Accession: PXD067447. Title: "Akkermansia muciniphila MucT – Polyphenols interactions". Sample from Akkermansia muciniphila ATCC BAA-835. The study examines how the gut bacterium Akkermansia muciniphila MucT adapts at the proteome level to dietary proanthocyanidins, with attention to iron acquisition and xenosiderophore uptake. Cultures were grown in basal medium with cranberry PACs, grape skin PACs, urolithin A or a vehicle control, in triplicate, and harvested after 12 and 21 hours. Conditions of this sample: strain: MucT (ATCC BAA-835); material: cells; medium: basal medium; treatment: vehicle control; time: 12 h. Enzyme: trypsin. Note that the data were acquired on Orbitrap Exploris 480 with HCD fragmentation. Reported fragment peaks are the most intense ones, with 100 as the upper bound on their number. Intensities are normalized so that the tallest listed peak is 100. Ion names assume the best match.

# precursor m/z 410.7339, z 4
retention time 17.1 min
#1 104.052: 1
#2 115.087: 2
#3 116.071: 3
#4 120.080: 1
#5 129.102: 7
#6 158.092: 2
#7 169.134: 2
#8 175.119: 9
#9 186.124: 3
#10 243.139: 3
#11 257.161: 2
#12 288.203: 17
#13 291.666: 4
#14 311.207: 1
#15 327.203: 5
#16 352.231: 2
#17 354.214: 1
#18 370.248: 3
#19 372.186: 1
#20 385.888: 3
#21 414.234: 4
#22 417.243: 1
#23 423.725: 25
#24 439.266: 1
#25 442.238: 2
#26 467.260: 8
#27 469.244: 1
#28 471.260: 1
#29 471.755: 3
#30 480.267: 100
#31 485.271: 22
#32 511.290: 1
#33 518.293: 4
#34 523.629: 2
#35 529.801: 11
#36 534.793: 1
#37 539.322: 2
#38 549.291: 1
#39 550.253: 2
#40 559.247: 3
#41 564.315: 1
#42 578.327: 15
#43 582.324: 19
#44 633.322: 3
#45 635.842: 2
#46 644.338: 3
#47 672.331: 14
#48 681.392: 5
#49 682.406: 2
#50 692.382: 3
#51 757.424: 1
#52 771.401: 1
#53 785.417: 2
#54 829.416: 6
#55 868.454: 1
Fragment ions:
120.080  b3-H2O^2+
158.092  y1-NH3
175.119  y1
186.124  int GK
243.139  b5^2+
257.161  b3
288.203  y2
291.666  b6^2+
352.231  b4-H2O
370.248  b4
385.888  y10^3+
414.234  int GKID
417.243  y3
423.725  y7^2+
442.238  int IGRD
467.260  b5-H2O
471.260  y8-H2O^2+
471.755  y8-NH3^2+
480.267  y8^2+
485.271  b5
518.293  y4
523.629  y14^3+
529.801  y9^2+
564.315  b6-H2O
578.327  y10^2+
582.324  b6
633.322  y5
635.842  y11^2+
681.392  b7
692.382  y12^2+
829.416  y7-NH3
Proposed peptide: AGKIDPVIGRDTEIR
Confidence: 0.99
Modifications: none; Formula: C70H122N22O23; Precursor mass error: +0.7 ppm; Share of listed intensity explained: 82%; Taxon: Akkermansia muciniphila